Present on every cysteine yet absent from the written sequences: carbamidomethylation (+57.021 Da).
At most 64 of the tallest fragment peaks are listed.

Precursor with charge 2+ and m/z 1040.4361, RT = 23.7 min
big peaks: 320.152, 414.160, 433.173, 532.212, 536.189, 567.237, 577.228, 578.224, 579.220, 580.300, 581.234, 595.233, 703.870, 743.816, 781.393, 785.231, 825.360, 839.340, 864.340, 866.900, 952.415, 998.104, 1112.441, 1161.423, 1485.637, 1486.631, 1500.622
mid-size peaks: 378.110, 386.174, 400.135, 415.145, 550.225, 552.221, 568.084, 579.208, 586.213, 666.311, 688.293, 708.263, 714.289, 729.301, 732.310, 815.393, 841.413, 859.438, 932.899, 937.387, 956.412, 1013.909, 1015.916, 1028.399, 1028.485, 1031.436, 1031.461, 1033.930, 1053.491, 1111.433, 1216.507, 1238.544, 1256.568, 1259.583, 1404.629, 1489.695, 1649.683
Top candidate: ESTNYPGDYTLCVSCEGK, 0.90
PTMs: only the fixed ones
Molecular formula: C86H130N22O34S2
Backbone bonds with an ion: 6 of 17
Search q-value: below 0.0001
Protein match: Tyrosine-protein kinase CSK (Csk, P41241)
Measured neutral mass: 2078.858 Da
Order not shown by the fragments: E1-Y5, P6-D8, C12-V13, S14-K18
Peak annotations: y7 839.340, y8 952.415, y9 1053.491, y13 1485.637, b5 595.233, b8 864.340, b13 1500.622, b4-18 414.160, b4-17 415.145, b5-18 577.228, b10-17 1111.433, parent-18^2 1031.436, int YPGD 433.173, b10-17 M+1 1112.441, y13 M+1 1486.631

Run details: The specimen is from Mus musculus. The sample: material: spleen macrophages; health: beta-thalassemia; genotype: Hbbth3/+ (heterozygous beta1/beta2 globin deletion). Enzyme: trypsin. These spectra were measured on timsTOF Pro 2.